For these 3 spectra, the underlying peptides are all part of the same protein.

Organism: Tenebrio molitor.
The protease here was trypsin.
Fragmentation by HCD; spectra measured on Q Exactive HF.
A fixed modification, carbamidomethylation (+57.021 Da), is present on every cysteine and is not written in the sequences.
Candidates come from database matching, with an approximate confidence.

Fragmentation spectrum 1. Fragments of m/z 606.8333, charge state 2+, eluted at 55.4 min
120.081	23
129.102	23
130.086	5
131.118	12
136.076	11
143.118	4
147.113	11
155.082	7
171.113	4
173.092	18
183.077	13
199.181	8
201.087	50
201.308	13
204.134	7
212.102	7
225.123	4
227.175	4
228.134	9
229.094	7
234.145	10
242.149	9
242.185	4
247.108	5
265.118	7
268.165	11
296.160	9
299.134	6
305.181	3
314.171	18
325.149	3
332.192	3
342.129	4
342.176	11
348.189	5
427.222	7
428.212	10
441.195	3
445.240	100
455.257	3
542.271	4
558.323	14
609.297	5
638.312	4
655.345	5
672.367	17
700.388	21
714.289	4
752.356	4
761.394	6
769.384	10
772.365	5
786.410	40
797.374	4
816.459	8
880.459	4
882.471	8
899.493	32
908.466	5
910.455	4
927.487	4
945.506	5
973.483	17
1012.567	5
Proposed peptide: EAILNNLPNSK, 99%
Peak identities: 445.240 -> y4, 201.087 -> b2, 786.410 -> y7, 899.493 -> y8, 129.102 -> y1-H2O, 173.092 -> a2, 314.171 -> b3, 672.367 -> y6, 558.323 -> y5, 183.077 -> b2-H2O, 342.176 -> int. LNN, 147.113 -> y1, 428.212 -> y4-NH3, 769.384 -> y7-NH3, 234.145 -> y2, 228.134 -> int. LN, 296.160 -> b3-H2O, 882.471 -> y8-NH3, 199.181 -> int. IL-CO, 229.094 -> int. NN, 212.102 -> int. PN, 299.134 -> int. PNS, 348.189 -> y3, 130.086 -> y1-NH3, 655.345 -> b6, 227.175 -> int. IL, 638.312 -> b6-NH3, 455.257 -> int. ILNN

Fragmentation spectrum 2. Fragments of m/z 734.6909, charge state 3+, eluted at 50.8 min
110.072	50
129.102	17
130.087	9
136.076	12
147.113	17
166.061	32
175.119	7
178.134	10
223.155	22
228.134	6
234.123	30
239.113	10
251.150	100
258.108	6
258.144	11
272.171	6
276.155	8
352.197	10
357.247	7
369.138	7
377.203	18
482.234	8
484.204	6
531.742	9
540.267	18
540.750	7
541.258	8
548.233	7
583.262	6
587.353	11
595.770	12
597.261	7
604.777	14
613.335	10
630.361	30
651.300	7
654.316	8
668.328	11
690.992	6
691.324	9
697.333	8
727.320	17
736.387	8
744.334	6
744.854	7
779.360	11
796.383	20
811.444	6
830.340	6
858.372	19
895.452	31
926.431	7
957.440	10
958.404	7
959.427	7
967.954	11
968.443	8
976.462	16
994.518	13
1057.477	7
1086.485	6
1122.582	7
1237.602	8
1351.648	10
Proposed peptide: LHTFNTHNDQVVQQYTEK, 99%
Peak identities: 251.150 -> b2, 110.072 -> immonium H, 895.452 -> y7, 223.155 -> a2, 796.383 -> y6, 540.267 -> y4, 377.203 -> y3, 129.102 -> y1-H2O, 147.113 -> y1, 976.462 -> y16++, 604.777 -> b10++, 994.518 -> y8, 136.076 -> immonium Y, 595.770 -> b10-H2O++, 668.328 -> y5, 258.144 -> y2-H2O, 779.360 -> y6-NH3, 967.954 -> y16-NH3++, 239.113 -> int. HT, 1351.648 -> y11, 352.197 -> b3, 531.742 -> b9-H2O++, 130.087 -> y1-NH3, 276.155 -> y2, 697.333 -> b6-NH3, 1237.602 -> y10, 654.316 -> b11++, 651.300 -> y5-NH3, 540.750 -> b9++, 744.854 -> y12++, 1122.582 -> y9, 228.134 -> int. QV

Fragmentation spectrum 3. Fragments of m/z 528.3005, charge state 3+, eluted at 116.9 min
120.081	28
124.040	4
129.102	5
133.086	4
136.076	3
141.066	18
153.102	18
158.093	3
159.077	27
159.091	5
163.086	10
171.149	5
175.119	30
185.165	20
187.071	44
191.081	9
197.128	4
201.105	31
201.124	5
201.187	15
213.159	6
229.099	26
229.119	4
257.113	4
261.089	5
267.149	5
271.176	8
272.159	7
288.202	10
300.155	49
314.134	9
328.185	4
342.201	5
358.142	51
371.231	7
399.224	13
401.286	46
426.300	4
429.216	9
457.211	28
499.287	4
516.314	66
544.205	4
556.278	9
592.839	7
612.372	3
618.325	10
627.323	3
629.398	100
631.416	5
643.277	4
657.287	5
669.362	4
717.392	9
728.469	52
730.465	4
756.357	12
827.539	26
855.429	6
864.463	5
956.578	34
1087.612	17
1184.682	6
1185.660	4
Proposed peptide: GELVPMEVVLDLLR, 99%
Peak identities: 629.398 -> y5, 516.314 -> y4, 728.469 -> y6, 358.142 -> int. PME, 300.155 -> b3, 401.286 -> y3, 187.071 -> b2, 956.578 -> y8, 201.105 -> int. PM-CO, 175.119 -> y1, 457.211 -> int. VPME, 159.077 -> a2, 827.539 -> y7, 229.099 -> int. PM, 185.165 -> int. LV-CO, 1087.612 -> y9, 399.224 -> b4, 756.357 -> b7, 288.202 -> y2, 556.278 -> int. PMEVV, 271.176 -> y2-NH3, 371.231 -> a4, 272.159 -> a3, 592.839 -> y10++, 213.159 -> int. LV, 1184.682 -> y10, 855.429 -> b8, 342.201 -> int. ELV, 201.124 -> int. EV-CO, 261.089 -> int. ME, 499.287 -> y4-NH3, 328.185 -> int. EVV, 229.119 -> int. EV, 669.362 -> int. PMEVVL, 197.128 -> int. VP, 158.093 -> y1-NH3, 612.372 -> y5-NH3, 627.323 -> b6

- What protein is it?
  Inosine triphosphate pyrophosphatase (GEV33_013836, A0A8J6L7N5).

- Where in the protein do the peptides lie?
  GELVPMEVVLDLLR (65-78), EAILNNLPNSK (79-89), LHTFNTHNDQVVQQYTEK (151-168).

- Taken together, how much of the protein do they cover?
  The coverage comes to 43 of 1031 residues, or 4%.